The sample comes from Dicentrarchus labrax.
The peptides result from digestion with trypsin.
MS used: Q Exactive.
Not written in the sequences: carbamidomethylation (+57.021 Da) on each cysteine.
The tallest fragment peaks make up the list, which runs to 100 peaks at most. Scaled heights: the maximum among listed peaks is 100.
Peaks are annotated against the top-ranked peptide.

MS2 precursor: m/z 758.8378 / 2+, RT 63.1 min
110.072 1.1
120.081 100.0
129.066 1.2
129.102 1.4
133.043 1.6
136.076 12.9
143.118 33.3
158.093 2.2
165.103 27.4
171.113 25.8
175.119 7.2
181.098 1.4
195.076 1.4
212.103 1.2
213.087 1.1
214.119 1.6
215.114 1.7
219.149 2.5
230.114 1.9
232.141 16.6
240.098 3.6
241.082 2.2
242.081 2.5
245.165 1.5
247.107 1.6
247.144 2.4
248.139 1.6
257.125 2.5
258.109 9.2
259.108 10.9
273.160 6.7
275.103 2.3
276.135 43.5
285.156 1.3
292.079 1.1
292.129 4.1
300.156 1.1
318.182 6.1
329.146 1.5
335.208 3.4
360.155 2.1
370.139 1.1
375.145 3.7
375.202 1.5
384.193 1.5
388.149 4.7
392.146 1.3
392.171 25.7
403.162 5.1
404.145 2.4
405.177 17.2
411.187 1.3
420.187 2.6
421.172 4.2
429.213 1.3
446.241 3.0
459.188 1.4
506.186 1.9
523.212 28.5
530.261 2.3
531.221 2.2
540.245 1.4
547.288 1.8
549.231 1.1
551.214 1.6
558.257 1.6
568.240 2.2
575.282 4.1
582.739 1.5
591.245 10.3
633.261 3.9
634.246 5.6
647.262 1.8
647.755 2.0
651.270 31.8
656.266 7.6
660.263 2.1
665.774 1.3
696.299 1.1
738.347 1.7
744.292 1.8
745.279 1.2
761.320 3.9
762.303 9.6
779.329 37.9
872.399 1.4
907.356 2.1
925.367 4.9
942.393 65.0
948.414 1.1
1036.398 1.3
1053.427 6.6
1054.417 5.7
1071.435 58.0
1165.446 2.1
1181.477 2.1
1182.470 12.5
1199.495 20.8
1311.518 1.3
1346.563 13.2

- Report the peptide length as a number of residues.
  12 residues in total.

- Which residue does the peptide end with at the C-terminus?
  Arginine [R].

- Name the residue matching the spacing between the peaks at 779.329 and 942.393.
  Gap: 163.064 | Match: tyrosine (Y) | Residue mass: 163.063

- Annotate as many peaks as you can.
  immonium F	120.081
y7+	942.393
y8+	1071.435
internal FQ	276.135
y6+	779.329
a2+	143.118
y5+	651.270
y4+	523.212
b2+	171.113
y3+	392.171
y9+	1199.495
internal FQE	405.177
y2+	232.141
y10+	1346.563
immonium Y	136.076
y9-NH3+	1182.470
y9-H2O++	591.245
y6-NH3+	762.303
internal QE	258.109
y1+	175.119
y8-H2O+	1053.427
b3+	318.182
y8-NH3+	1054.417
y5-NH3+	634.246
internal QEY-H2O	403.162
y7-NH3+	925.367
internal QEY	421.172
internal YQ	292.129
b5+	575.282
y3-NH3+	375.145
internal QE-H2O	240.098
b4+	446.241
internal YQQ	420.187
internal VF-CO	219.149
internal QQ	257.125
internal VF	247.144
internal FQEY	568.240
y1-NH3+	158.093
y9-H2O+	1181.477
y4-NH3+	506.186
internal QE-CO	230.114
a5+	547.288
y2-NH3+	215.114
b6+	738.347
b5-NH3+	558.257
internal FQ-CO	248.139
immonium C(cam)	133.043
internal VFQ	375.202
b4-NH3+	429.213
internal MC	292.079
internal QEYQ	549.231

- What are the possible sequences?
  AVFQEYQQMCGR [confident]

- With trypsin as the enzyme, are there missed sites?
  Zero.

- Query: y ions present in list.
  y1, y2, y3, y4, y5, y6, y7, y8, y9 and y10.

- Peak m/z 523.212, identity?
  The ion at m/z 523.212 is y4+, corresponding to the last 4 residues (MCGR), charge 1+.

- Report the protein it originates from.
  Annexin (ANXA11B, E6ZHH6), residues 392 to 403; the same sequence is also encoded elsewhere (other genes: 9).